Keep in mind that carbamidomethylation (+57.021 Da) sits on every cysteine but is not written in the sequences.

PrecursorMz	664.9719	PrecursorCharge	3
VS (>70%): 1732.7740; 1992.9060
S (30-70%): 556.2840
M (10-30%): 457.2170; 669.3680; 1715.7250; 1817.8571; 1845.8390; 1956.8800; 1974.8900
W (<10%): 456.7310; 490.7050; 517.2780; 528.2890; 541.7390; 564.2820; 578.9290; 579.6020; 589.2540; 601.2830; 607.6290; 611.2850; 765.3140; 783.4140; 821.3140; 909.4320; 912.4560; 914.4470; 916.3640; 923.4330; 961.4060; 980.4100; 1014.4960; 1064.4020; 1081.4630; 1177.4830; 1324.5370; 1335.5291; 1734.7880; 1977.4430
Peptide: RDGQVINETSQHHDDLE
Match confidence: 99%
Formula: C80H125N27O33 | Precursor mass error: +0.3 ppm | Intensity explained: 76% | Cleavages seen: 9 of 16 | Measured neutral mass: 1991.894 Da | Order not shown by the fragments: R1-Q4, S10-Q11, H12-D15
Labelled peaks:
b8^2	456.7310
b4	457.2170
y8^2	490.7050
a5	528.2890
b5	556.2840
b6	669.3680
y6	765.3140
b7	783.4140
b8	912.4560
b16^2	923.4330
y8	980.4100
y9	1081.4630
y11	1324.5370
b15-NH3	1715.7250
b15	1732.7740
a16	1817.8571
b16	1845.8390
precursor	1992.9060

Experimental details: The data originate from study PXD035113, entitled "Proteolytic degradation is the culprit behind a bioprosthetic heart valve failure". Source organism: Homo sapiens. The protein sample was treated with trypsin for digestion. Acquisition was done on maXis.